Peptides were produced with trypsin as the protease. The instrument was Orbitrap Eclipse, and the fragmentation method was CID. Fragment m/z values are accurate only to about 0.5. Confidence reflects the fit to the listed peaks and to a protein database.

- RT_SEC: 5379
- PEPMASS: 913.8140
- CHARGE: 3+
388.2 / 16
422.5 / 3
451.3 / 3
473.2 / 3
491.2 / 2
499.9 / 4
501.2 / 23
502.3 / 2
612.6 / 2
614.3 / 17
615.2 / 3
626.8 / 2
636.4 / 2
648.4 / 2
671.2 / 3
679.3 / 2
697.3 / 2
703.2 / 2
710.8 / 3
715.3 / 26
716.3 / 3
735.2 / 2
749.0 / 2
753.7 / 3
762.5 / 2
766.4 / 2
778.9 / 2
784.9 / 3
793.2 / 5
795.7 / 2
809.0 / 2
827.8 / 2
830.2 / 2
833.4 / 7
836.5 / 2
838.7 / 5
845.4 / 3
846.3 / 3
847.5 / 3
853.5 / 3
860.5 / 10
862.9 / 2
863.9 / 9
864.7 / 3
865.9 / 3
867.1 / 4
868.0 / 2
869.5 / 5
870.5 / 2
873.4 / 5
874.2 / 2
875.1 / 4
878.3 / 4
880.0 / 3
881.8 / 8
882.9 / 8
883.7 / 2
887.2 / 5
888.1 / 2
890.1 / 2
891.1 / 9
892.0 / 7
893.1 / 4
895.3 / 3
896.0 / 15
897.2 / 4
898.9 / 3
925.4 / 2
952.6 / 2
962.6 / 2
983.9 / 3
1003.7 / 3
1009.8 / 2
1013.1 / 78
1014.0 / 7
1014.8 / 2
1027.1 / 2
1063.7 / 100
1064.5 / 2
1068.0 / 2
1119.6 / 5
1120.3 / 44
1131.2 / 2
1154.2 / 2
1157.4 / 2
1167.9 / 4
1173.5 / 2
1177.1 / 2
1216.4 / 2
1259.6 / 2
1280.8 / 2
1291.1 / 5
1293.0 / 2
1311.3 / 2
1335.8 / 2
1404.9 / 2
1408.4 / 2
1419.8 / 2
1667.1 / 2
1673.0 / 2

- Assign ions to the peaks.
  1404.9  y10
753.7  y11++
833.4  y12++
1013.1  y15++
1063.7  y16++
1120.3  y17++
388.2  b3
501.2  b4
614.3  b5
715.3  b6
473.2  a4
502.3  b4 isotope
615.2  b5 isotope
716.3  b6 isotope

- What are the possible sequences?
  [Acetyl]-SEEIITPVYC[Carbamidomethyl]TGVSAQVQK[TMTpro]QR, 99%

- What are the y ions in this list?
  y10, y11, y12, y15, y16 and y17.

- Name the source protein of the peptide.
  Calpain-1 catalytic subunit (CAPN1, P07384), residues 2 to 22.

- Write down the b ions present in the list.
  b3, b4, b5 and b6.

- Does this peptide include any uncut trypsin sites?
  Missed cleavage count: 1; located after K19.